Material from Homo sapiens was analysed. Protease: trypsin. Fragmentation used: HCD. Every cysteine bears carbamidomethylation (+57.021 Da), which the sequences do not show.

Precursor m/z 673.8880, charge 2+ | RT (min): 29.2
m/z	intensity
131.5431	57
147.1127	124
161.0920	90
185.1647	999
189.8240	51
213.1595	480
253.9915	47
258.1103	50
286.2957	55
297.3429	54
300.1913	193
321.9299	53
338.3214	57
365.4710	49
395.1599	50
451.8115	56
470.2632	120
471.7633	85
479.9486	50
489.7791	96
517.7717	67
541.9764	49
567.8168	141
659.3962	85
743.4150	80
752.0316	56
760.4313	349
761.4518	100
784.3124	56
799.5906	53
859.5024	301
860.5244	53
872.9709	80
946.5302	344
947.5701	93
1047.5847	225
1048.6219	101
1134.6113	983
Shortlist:
#1 LVSTSVTIRENK (confidence 0.99)
PTMs: none; Error: +3.6 ppm; Explained intensity: 68%; Cleavages seen: 6 of 11; Protein match: Intermembrane lipid transfer protein VPS13C (VPS13C, Q709C8); Protein's organism: Homo sapiens; Neutral mass: 1345.761 Da
Peaks accounted for: 185.16 = a2+, 1134.61 = y10+, 213.16 = b2+, 760.43 = y6+, 946.53 = y8+, 859.50 = y7+, 1047.58 = y9+, 300.19 = b3+, 147.11 = y1+, 470.26 = b5-H2O+